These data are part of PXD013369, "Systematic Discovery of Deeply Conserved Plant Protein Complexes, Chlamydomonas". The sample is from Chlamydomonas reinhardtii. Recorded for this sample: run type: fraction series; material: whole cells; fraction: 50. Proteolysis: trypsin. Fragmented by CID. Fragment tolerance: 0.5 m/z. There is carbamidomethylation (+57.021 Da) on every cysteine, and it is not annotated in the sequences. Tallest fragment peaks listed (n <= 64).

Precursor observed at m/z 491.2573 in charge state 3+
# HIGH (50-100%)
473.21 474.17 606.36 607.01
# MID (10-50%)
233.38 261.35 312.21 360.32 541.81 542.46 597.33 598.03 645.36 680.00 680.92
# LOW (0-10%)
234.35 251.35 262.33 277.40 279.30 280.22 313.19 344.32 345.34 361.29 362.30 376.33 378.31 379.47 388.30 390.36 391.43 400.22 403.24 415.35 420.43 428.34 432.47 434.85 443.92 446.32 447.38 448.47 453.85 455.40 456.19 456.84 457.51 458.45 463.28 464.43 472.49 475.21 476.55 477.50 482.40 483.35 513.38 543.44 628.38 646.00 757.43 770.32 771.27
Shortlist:
#1 LFEGLGFEEFKR (prob. 99%)
Molecular formula: C70H102N16O19
Calculated monoisotopic mass: 1470.7507 Da
Mass error: -0.4 ppm
Matched intensity: 28%
Bond coverage: 6 of 11
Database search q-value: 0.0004
From protein: N-acetyltransferase domain-containing protein (CHLRE_03g184151v5, A0A2K3DXZ1)
Residues whose order the peaks leave open: F7-R12
Interpreted peaks: {"b2+": 261.35, "y6++": 428.34, "y7++": 456.84, "y8++": 513.38, "y9++": 541.81, "y10-H2O++": 597.33, "y10++": 606.36, "y11++": 680.00}